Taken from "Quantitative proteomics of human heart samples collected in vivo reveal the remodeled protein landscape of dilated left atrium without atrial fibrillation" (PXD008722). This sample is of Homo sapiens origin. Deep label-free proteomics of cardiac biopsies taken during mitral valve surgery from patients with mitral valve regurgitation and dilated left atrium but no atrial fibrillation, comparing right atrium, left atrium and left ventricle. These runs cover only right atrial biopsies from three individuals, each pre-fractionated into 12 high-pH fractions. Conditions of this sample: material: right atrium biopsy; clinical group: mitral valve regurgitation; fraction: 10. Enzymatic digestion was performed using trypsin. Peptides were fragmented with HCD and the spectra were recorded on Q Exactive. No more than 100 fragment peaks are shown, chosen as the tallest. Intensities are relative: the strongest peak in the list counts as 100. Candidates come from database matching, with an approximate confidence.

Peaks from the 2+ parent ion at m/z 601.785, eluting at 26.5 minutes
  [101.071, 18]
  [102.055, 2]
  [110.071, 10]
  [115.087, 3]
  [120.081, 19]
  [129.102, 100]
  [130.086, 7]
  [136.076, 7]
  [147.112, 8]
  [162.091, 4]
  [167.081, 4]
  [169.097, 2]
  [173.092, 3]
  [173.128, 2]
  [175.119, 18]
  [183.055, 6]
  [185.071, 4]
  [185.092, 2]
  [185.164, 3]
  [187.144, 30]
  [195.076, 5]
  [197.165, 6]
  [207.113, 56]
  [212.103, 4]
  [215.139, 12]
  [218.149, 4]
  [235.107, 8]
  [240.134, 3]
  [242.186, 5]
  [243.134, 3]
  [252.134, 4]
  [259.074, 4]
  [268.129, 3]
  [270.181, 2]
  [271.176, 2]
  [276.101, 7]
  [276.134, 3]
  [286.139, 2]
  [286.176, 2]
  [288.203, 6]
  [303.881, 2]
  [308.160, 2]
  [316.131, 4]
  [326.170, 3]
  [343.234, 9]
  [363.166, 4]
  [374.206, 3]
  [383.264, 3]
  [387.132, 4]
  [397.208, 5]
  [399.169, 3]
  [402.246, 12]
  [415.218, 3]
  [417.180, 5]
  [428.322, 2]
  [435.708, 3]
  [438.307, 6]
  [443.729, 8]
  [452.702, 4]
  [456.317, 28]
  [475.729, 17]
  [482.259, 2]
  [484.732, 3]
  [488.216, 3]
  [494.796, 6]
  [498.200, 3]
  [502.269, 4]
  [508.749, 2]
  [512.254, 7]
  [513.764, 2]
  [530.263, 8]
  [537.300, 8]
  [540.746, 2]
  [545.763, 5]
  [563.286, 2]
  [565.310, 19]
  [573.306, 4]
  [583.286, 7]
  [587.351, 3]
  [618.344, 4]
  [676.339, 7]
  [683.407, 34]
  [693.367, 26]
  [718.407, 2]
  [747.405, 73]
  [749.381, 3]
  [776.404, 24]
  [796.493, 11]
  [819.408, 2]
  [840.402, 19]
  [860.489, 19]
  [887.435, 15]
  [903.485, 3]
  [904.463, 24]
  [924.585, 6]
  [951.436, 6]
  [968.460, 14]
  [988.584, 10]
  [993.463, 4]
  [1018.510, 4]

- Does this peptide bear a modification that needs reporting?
  Yes. On the peptide: oxidation on M4.

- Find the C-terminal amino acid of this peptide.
  Arginine, i.e. R.

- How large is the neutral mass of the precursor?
  That works out to 1201.555 Da: (m/z − 1.00728) × 2.

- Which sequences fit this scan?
    SFQM[Oxidation]QYNLR (0.99)

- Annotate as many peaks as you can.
  - imm Q, 101.071
- imm F, 120.081
- imm Y, 136.076
- y1, 175.119
- a2, 207.113
- b2, 235.107
- y2-NH3, 271.176
- y2, 288.203
- b3, 363.166
- y3, 402.246
- y7 2+, 484.732
- y4, 565.310
- y5-NH3, 676.339
- y5, 693.367
- y6-CH4SO, 776.404
- y6, 840.402
- y7-CH4SO, 904.463
- y7-NH3, 951.436
- y7, 968.460
Another precursor seems to contribute: TLKIPAM[Oxidation]TIAK, charge 2, m/z 601.86; its peaks: y1 147.112, b2 215.139, y2 218.149, b3 343.234, b4 456.317, y7 747.405, y8 860.489, y9 988.584